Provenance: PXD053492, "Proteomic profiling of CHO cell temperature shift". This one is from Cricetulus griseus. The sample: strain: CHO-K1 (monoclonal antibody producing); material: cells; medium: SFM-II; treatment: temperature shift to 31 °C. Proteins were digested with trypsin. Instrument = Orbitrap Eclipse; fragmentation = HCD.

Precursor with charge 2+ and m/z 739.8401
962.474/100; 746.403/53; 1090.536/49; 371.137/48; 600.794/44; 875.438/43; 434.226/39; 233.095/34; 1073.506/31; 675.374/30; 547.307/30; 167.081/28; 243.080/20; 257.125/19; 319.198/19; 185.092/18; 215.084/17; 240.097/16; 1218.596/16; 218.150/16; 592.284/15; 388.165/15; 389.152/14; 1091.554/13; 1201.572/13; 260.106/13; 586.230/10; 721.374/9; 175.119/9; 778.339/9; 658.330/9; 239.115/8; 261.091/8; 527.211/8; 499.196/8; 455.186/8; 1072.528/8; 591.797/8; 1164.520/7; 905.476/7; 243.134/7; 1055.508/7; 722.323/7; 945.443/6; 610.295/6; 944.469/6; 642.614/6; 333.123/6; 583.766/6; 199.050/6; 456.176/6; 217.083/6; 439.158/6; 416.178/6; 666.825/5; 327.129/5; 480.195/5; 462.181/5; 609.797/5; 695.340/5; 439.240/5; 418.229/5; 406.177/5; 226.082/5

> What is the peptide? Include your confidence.
EMQQSEAQIDTAK [99%]

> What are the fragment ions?
217.083 -> internal SE, 218.150 -> y2, 233.095 -> a2, 243.080 -> b2-18, 257.125 -> internal QQ, 260.106 -> internal MQ, 261.091 -> b2, 319.198 -> y3, 371.137 -> b3-18, 388.165 -> internal MQQ, 389.152 -> b3, 416.178 -> internal QSEA, 434.226 -> y4, 499.196 -> b4-18, 547.307 -> y5, 586.230 -> b5-18, 600.794 -> y11-18^2+, 609.797 -> y11^2+, 610.295 -> y11^2+ isotope, 675.374 -> y6, 746.403 -> y7, 875.438 -> y8, 944.469 -> y9-18, 945.443 -> y9-17, 962.474 -> y9, 1072.528 -> y10-18, 1073.506 -> y10-17, 1090.536 -> y10, 1201.572 -> y11-17, 1218.596 -> y11

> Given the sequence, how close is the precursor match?
Computed m/z 739.8432, giving -4.2 ppm error.

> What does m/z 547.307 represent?
mz=547.307; ion=y5; description=the last 5 residues (IDTAK), charge 1+

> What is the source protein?
Probable ATP-dependent RNA helicase DDX27 (Ddx27, A0A8C2M796), residues 615 to 627 (shared; other genes: 1).

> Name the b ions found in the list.
b2 and b3.